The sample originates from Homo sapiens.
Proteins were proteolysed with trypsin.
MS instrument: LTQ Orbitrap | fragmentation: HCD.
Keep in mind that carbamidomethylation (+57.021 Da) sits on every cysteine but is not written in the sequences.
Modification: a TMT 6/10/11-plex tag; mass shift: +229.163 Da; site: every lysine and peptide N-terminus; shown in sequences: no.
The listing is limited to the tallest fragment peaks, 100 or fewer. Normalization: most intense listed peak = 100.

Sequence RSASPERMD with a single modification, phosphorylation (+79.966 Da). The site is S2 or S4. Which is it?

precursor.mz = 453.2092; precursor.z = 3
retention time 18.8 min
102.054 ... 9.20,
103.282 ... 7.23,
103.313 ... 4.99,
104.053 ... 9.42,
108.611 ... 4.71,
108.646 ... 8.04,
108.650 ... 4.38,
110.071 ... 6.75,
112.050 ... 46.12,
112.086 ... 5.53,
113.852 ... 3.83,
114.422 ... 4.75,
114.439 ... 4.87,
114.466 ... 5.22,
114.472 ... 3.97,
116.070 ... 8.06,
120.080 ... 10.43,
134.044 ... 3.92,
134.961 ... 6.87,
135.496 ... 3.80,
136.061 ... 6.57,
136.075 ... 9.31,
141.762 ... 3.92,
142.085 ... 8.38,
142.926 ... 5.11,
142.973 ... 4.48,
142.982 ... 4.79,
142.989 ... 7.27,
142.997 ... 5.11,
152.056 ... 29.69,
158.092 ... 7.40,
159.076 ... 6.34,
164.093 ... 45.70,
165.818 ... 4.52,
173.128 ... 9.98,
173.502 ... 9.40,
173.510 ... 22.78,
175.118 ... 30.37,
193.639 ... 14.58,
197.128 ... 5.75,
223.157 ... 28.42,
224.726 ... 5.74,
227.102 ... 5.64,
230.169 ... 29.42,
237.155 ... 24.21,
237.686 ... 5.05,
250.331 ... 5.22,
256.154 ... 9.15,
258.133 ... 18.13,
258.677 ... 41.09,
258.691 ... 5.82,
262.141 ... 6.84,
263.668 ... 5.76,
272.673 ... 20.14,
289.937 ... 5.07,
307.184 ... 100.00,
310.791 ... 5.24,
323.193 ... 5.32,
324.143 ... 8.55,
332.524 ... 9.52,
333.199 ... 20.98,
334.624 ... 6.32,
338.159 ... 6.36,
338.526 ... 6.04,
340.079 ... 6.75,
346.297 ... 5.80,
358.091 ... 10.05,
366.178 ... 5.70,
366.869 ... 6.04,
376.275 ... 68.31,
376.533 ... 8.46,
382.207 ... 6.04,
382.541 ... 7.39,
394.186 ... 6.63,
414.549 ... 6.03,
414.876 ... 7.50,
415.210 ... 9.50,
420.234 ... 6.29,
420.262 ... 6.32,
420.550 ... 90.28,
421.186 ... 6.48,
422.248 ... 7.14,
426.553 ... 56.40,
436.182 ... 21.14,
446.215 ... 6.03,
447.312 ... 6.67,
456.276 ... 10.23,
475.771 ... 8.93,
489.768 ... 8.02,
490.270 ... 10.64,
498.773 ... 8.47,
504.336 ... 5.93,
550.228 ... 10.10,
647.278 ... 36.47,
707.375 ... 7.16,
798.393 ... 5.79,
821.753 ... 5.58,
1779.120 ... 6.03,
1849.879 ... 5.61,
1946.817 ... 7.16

Modification site S4, peptide RSAS(ph)PERMD. The ions b2^2+ at 237.155 and b3^2+ at 272.673 fit S4 and not S2.

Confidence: 0.99
Interpreted peaks: Imm-E (102.054); Imm-M (104.053); Imm-R-NH3 (112.086); y1 (134.044); b1^2+ (193.639); whole tag (230.169); b2^2+ (237.155); b3-H2O^2+ (263.668); b3^2+ (272.673); b4-H3PO4^2+ (307.184); y5^2+ (324.143); b6-H3PO4^2+ (420.234); p-H3PO4^3+ (420.550); y3 (421.186); b2-NH3 (456.276); y4 (550.228); y5 (647.278)